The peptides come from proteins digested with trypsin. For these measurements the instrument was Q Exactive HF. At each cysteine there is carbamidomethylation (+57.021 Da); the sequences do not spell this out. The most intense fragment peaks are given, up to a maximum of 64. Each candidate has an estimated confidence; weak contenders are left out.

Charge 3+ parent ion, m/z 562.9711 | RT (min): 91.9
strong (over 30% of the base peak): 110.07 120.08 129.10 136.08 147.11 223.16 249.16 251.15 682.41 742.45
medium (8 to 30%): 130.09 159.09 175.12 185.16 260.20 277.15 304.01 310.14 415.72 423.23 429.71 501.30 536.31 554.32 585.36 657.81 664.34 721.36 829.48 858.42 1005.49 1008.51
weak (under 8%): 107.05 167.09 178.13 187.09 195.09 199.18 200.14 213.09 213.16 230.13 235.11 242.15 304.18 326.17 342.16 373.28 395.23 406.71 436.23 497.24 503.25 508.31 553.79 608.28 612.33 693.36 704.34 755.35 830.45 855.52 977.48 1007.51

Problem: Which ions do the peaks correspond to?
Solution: 147.11: y1, 260.20: y2, 373.28: y3, 585.36: y5, 682.41: y6, 829.48: y7, 251.15: b2, 436.23: b4, 664.34: b6, 721.36: b7, 858.42: b8, 429.71: b8++, 1005.49: b9, 503.25: b9++, 657.81: b12++, 129.10: y1-H2O, 130.09: y1-NH3, 304.18: b3-H2O, 704.34: b7-NH3, 223.16: a2, 693.36: a7, 167.09: internal GH-CO, 195.09: internal GH, 213.09: internal PD, 310.14: internal PPD, 326.17: internal PDL, 342.16: internal GHF, 423.23: internal PPDL, 536.31: internal PPDLL, 110.07: imm. H, 120.08: imm. F

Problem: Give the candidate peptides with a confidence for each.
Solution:
#1 HLANLDGHFPPDLLK	0.99

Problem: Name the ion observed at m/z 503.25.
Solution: The signal at m/z 503.25 is annotated b9++: the first 9 residues (HLANLDGHF), charge 2+.

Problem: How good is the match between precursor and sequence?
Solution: From the calculated m/z, 562.9703, an error of +1.5 ppm follows.

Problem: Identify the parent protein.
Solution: Lon protease (lon, A0AAI8ML68), residues 137 to 151.